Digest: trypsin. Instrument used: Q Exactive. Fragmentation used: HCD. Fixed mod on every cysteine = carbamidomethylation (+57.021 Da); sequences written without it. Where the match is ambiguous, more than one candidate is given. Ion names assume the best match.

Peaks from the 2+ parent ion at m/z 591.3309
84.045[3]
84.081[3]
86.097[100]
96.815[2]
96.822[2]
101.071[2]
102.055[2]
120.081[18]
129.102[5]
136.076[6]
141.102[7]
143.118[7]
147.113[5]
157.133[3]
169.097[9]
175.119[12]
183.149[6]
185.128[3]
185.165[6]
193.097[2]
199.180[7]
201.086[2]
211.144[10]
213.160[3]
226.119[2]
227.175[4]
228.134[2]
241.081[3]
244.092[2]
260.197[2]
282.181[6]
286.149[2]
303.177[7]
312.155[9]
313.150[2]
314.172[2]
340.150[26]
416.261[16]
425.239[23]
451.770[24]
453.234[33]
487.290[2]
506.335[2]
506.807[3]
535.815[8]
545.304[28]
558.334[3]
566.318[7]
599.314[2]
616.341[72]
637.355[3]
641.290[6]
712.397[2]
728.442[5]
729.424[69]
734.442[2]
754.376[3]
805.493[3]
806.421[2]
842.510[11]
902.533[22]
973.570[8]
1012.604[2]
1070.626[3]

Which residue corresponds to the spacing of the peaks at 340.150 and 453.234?
Peak-to-peak difference 113.084; matches leucine or isoleucine (L/I), residue mass 113.084.

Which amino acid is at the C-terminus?
Arginine (R).

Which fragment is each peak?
[(175.119, "y1 +R"), (303.177, "y2 +Q"), (416.261, "y3 +L"), (545.304, "y4 +E"), (616.341, "y5 +A"), (729.424, "y6 +L"), (842.510, "y7 +I"), (1070.626, "y9 +EV"), (535.815, "y9++"), (241.081, "b2 +[Gln->pyro-Glu]-QE"), (340.150, "b3 +V"), (453.234, "b4 +I"), (566.318, "b5 +L"), (637.355, "b6 +A"), (286.149, "y2-NH3"), (599.314, "y5-NH3"), (712.397, "y6-NH3"), (84.045, "a1"), (312.155, "a3"), (425.239, "a4"), (157.133, "internal LA-CO"), (185.128, "internal LA"), (185.165, "internal VI-CO"), (199.180, "internal IL-CO"), (201.086, "internal AE"), (213.160, "internal VI"), (227.175, "internal IL"), (314.172, "internal LAE"), (86.097, "imm L/I"), (101.071, "imm Q"), (102.055, "imm E")]

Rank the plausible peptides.
[Gln->pyro-Glu]-QEVILAELQR 0.99

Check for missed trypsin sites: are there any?
Zero.

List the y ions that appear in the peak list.
y1, y2, y3, y4, y5, y6, y7 and y9.

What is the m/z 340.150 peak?
Ion b3 is the peak at m/z 340.150: the first 3 residues (QEV), charge 1+.

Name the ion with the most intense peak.
The peak at m/z 86.097 belongs to imm L/I, i.e. the immonium ion of leucine or isoleucine.